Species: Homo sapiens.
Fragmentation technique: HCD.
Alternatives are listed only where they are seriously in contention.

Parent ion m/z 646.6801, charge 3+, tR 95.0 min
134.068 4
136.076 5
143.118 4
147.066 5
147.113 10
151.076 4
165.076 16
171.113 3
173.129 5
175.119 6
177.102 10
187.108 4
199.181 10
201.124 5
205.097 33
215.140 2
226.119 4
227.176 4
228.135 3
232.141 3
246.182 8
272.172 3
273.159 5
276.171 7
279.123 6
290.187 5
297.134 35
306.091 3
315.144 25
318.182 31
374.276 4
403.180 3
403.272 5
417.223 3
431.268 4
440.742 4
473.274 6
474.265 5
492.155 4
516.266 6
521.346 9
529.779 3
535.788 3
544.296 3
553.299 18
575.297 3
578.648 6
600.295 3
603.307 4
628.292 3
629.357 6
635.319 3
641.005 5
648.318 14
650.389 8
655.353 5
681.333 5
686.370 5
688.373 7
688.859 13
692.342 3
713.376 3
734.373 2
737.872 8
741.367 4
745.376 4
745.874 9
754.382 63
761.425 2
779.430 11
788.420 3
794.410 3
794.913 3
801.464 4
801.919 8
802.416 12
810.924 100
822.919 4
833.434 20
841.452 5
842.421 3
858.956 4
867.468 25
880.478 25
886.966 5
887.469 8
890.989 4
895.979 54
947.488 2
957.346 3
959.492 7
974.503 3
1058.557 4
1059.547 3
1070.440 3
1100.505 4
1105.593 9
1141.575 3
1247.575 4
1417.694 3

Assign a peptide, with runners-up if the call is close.
FGIIMRDPQTEEFKVK (0.99)

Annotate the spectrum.
143.12,internal-GI-CO
147.11,y1
171.11,internal-GI
177.10,a2
199.18,internal-II-CO
205.10,b2
226.12,internal-PQ
227.18,internal-II
246.18,y2
276.17,internal-FK
290.19,a3
318.18,b3
374.28,y3
403.18,internal-MRD
403.27,a4
417.22,b7++
431.27,b4
440.74,y7++
521.35,y4
529.78,b9++
544.30,b5-H2O
553.30,y9++
578.65,y14+++
641.01,prec-NH3+++
650.39,y5
688.86,y11++
745.38,y12-H2O++
745.87,y12-NH3++
754.38,y12++
761.43,y6-H2O
779.43,y6
801.92,y13-H2O++
802.42,y13-NH3++
810.92,y13++
833.43,b7
858.96,y14-NH3++
867.47,y14++
880.48,y7
886.97,y15-H2O++
887.47,y15-H2O++ isotope
895.98,y15++
1058.56,b9
1105.59,y9
1141.58,b10-H2O
1417.69,b12